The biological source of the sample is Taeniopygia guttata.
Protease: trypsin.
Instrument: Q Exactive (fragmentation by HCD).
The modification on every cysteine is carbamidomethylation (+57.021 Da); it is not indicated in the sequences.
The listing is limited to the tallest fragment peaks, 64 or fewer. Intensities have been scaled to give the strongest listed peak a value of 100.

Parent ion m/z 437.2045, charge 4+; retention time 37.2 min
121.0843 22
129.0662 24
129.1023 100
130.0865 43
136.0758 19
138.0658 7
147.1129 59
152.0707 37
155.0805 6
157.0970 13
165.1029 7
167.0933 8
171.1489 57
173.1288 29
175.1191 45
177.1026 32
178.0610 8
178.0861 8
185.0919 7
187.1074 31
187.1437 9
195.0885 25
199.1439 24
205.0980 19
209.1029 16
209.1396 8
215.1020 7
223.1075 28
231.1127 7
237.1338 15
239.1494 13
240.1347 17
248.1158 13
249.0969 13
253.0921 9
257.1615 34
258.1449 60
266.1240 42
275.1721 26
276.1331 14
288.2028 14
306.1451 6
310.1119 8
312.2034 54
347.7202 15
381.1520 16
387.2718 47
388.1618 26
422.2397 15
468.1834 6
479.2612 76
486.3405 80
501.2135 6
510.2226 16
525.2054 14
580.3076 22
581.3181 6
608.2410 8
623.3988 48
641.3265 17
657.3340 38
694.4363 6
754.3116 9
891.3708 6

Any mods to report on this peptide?
No, none.

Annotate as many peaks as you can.
  147.1129 y(1) +K
  275.1721 y(2) +Q
  422.2397 y(3) +F
  479.2612 y(4) +G
  240.1347 y(4)^2
  580.3076 y(5) +T
  129.0662 b(2) +AG
  266.1240 b(3) +H
  381.1520 b(4) +D
  468.1834 b(5) +S
  525.2054 b(6) +G
  754.3116 b(8) +TQ
  891.3708 b(9) +H
  510.2226 b(10)^2 +Q
  129.1023 y(1)-H2O
  130.0865 y(1)-NH3
  257.1615 y(2)-H2O
  258.1449 y(2)-NH3
  248.1158 b(3)-H2O
  608.2410 b(7)-H2O
  501.2135 b(10)-H2O^2
  306.1451 internal-FTG
  310.1119 internal-GHD

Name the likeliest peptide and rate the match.
AGHDSGTQHQFTGFQK, firm, 99%

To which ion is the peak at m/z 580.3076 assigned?
For m/z 580.3076, the assignment is y(5): the last 5 residues (TGFQK), charge 1+.